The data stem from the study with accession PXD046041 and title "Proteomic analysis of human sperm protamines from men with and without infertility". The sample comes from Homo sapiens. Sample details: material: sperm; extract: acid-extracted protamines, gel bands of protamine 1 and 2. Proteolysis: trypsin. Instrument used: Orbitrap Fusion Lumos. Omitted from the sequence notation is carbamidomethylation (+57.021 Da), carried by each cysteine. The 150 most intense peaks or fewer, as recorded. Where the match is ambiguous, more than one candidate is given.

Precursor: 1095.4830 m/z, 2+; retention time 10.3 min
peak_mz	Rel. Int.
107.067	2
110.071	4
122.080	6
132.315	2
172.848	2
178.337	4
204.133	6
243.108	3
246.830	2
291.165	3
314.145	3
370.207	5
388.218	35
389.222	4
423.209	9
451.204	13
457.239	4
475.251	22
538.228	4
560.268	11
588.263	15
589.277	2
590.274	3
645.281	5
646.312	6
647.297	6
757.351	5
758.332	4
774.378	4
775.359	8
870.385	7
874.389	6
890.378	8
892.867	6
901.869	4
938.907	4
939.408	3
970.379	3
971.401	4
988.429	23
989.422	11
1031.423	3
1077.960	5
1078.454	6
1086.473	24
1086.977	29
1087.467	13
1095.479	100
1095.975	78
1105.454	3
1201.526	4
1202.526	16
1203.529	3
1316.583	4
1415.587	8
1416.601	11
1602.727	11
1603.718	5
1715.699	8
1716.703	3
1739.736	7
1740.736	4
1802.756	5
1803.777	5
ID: GGQAHHGTQNPSQDQGN(+0.98)SPSGK 0.99
Molecular formula: C86H132N32O36; Calculated monoisotopic mass: 2188.9482 Da; Precursor error: +1.5 ppm; Matched intensity: 84%; Bond coverage: 16 of 21
Assignments: {"1095.479": "parent++", "1095.975": "parent++ isotope", "388.218": "y4", "1086.977": "parent-H2O++ isotope", "1086.473": "parent-H2O++", "988.429": "b10", "475.251": "y5", "1202.526": "y12", "588.263": "b6", "451.204": "b5", "1416.601": "b14 isotope", "560.268": "a6", "423.209": "a5", "775.359": "y8", "1415.587": "b14", "1715.699": "b17", "890.378": "y9", "1739.736": "y17", "870.385": "y17++", "204.133": "y2", "647.297": "y7", "874.389": "b9", "892.867": "b18-H2O++", "645.281": "b7", "1802.756": "b18", "757.351": "y8-H2O", "370.207": "y4-H2O", "758.332": "y8-NH3", "901.869": "b18++", "1740.736": "y17 isotope", "938.907": "y18++", "457.239": "y5-H2O", "1316.583": "y13", "389.222": "y4 isotope", "971.401": "b10-NH3", "110.071": "imm H", "1716.703": "b17 isotope", "1203.529": "y12 isotope", "1105.454": "y11", "243.108": "b3", "590.274": "y6", "291.165": "y3", "314.145": "b4", "939.408": "y18++ isotope"}